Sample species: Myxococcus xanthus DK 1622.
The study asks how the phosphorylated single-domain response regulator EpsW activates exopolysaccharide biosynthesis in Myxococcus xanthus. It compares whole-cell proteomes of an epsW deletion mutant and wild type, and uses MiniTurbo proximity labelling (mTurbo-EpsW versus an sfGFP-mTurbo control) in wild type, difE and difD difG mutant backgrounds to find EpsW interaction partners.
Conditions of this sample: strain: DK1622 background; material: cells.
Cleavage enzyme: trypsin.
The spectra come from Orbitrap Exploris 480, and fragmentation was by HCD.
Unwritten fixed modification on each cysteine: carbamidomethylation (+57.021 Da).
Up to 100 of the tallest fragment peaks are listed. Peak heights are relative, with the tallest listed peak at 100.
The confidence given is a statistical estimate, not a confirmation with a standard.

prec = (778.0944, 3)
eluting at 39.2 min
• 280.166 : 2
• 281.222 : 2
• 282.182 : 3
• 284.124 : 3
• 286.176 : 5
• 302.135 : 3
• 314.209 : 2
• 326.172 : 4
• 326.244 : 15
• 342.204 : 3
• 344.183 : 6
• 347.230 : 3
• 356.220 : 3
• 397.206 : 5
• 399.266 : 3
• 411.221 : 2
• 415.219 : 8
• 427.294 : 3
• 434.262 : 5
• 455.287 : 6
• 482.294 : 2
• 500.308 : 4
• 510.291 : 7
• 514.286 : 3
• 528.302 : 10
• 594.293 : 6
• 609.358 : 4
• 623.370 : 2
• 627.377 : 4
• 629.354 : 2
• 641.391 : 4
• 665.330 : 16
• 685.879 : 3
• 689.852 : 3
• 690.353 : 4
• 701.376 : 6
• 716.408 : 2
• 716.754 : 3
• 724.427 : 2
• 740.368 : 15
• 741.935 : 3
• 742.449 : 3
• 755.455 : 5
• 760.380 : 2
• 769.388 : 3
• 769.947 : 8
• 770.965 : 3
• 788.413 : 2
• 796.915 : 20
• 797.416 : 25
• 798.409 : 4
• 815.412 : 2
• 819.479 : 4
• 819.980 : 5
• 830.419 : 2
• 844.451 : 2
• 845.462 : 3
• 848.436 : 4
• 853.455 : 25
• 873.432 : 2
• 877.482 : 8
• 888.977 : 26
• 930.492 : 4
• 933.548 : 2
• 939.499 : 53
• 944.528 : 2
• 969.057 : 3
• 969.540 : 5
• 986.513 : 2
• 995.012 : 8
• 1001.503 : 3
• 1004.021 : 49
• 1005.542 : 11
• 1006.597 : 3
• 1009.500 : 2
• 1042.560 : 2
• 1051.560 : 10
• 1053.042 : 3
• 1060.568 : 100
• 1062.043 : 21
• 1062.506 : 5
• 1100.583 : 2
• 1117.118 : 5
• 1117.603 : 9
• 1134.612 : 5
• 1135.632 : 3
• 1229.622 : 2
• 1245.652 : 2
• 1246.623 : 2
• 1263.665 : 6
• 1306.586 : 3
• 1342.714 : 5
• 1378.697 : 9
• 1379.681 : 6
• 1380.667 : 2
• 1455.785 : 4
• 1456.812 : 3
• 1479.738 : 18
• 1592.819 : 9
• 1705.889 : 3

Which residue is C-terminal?
Lysine, written K.

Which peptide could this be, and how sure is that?
VILETALLTDEEKVIACSLSK (very high)

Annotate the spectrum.
284.12 internal-ETA-H2O | 286.18 internal-TAL | 302.14 internal-ETA | 326.17 internal-LET-H2O | 326.24 b_3 | 344.18 internal-LET | 347.23 y_3 | 356.22 internal-ILE | 415.22 internal-LETA | 427.29 a_4 | 434.26 y_4 | 455.29 b_4 | 594.29 y_5 | 609.36 b_6-H2O | 627.38 b_6 | 665.33 y_6 | 689.85 y_12 2+ | 690.35 y_12 2+ 13C | 740.37 y_13 2+ | 796.92 y_14 2+ | 797.42 y_14 2+ 13C | 844.45 y_15-H2O 2+ | 853.46 y_15 2+ | 877.48 y_8 | 888.98 y_16 2+ | 930.49 y_17-H2O 2+ | 939.50 y_17 2+ | 995.01 y_18-H2O 2+ | 1004.02 y_18 2+ | 1051.56 y_19-H2O 2+ | 1060.57 y_19 2+ | 1117.60 y_10-NH3 | 1134.61 y_10 | 1245.65 y_11-H2O | 1263.67 y_11 | 1378.70 y_12 | 1455.79 b_13 | 1479.74 y_13 | 1592.82 y_14

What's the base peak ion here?
The identity of the m/z 1060.568 peak is y_19 2+: the last 19 residues (LETALLTDEEKVIACSLSK), charge 2+.